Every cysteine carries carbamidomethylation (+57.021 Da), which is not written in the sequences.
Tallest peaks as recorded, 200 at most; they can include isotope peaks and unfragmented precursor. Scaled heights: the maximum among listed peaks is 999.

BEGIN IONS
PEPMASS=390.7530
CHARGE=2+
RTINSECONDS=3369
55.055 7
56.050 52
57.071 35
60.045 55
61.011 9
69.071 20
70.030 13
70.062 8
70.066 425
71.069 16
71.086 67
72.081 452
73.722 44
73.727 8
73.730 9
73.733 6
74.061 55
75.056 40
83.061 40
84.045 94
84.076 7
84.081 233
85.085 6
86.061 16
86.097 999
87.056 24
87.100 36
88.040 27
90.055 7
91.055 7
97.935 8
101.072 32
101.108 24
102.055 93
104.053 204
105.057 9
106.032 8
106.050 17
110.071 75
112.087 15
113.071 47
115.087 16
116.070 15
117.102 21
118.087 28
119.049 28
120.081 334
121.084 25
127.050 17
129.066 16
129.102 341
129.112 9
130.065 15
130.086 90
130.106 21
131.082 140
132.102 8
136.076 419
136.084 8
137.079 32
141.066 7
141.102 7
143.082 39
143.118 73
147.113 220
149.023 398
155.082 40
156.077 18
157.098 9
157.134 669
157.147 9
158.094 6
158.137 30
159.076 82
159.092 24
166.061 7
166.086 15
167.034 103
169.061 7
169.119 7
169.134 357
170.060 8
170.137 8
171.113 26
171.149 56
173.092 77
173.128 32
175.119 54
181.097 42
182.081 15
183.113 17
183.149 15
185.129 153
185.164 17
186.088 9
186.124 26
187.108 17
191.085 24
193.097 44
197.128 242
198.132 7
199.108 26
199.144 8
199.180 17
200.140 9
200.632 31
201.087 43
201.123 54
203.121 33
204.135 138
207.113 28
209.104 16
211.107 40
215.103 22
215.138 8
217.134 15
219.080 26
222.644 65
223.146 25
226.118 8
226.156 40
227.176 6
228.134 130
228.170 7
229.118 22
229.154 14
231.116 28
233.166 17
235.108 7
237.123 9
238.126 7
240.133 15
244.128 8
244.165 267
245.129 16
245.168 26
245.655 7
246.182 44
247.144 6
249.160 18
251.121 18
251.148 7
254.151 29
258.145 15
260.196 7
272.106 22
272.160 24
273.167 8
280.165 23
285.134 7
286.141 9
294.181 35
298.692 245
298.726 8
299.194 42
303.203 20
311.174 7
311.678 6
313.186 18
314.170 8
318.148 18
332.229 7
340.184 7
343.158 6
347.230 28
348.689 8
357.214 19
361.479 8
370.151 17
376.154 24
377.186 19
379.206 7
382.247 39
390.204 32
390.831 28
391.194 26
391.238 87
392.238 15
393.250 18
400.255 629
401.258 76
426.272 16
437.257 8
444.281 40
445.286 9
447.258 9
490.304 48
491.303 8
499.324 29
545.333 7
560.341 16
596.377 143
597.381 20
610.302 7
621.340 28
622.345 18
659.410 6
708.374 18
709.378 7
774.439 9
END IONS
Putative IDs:
* ALPVPVGK | near certain
Modifications: none; Chemical formula: C37H65N9O9; Precursor mass error: +1.2 ppm; Bonds covered: 6 of 7; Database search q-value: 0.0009; Protein: Tudor domain-containing protein (NEMVEDRAFT_v1g246510, A7SP53); Protein positions: 2271-2278; Organism: Nematostella vectensis; Precursor neutral mass: 779.491 Da
Fragment ions:
70.066 → Imm-P
71.069 → Imm-P iso1
72.081 → Imm-V
84.081 → Imm-K-NH3
85.085 → Imm-K-NH3 iso1
86.097 → Imm-L/I
87.100 → Imm-L/I iso1
101.108 → Imm-K
129.102 → y1-H2O
130.086 → y1-NH3
147.113 → y1
157.098 → int VG
157.134 → a2
158.137 → a2 iso1
169.134 → int PV-CO
170.137 → int PV-CO iso1
185.129 → b2
186.124 → y2-H2O
187.108 → y2-NH3
197.128 → int PV
198.132 → int PV iso1
200.632 → y4²⁺
204.135 → y2
254.151 → int PVG
294.181 → int PVP
298.692 → y6²⁺
299.194 → y6²⁺ iso1
303.203 → y3
382.247 → y4-H2O
393.250 → int PVPV
400.255 → y4
401.258 → y4 iso1
499.324 → y5
596.377 → y6
597.381 → y6 iso1
Looks chimeric with: AEVVDVLDKGK (3+), giving b2 201.087, y3 332.229, y4 447.258, y5 560.341, y6 659.410, y7 774.439

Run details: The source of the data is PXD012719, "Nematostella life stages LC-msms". Sample from Nematostella vectensis. Digestion was done with trypsin. Fragmentation by HCD; spectra measured on Q Exactive.